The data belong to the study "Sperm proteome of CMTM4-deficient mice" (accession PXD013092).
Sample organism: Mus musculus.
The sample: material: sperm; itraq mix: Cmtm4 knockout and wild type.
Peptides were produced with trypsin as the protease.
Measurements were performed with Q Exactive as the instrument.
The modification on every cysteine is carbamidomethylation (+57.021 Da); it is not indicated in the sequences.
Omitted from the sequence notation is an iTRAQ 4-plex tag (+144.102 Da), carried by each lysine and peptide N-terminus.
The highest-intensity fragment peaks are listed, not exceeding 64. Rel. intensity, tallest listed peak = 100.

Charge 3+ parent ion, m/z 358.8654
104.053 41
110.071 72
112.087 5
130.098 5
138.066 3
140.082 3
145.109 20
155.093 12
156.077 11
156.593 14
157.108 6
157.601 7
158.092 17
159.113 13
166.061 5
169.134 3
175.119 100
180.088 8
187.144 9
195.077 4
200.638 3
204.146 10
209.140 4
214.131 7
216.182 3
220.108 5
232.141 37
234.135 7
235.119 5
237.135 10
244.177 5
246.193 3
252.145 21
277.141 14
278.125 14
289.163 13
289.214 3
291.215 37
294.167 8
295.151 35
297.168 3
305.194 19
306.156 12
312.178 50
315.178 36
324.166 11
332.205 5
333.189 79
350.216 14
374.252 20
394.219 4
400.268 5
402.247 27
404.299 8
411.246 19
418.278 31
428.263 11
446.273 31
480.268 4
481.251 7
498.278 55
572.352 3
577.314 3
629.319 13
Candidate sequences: {"STIMSVHR": "very high, 99%"}
Molecular formula: C42[13C]3H79N14[15N]O13S
Calculated monoisotopic mass: 1073.5773 Da
Share of listed intensity explained: 71%
Bond coverage: 7 of 7
Protein match: ATP synthase peripheral stalk subunit OSCP, mitochondrial (Atp5po, Q9DB20)
Protein's organism: Mus musculus
Measured neutral mass: 1073.574 Da
Termini: one end was not made by the enzyme
Order taken from the database: none
Assigned peaks:
M immonium 104.05
H immonium 110.07
R-NH3 immonium 112.09
intact tag 145.11
y2(2+) 156.59
y1-H2O 157.11
y1-NH3 158.09
y1 175.12
a1 204.15
internal VH-CO 209.14
b1 232.14
internal VH 237.14
y2-H2O 294.17
y2-NH3 295.15
a2 305.19
y5-H2O(2+) 306.16
y2 312.18
b2-H2O 315.18
internal SVH 324.17
b2 333.19
y3-NH3 394.22
y3 411.25
a3 418.28
b3-H2O 428.26
b3 446.27
y4-H2O 480.27
y4-NH3 481.25
y4 498.28
b4 577.31
y5 629.32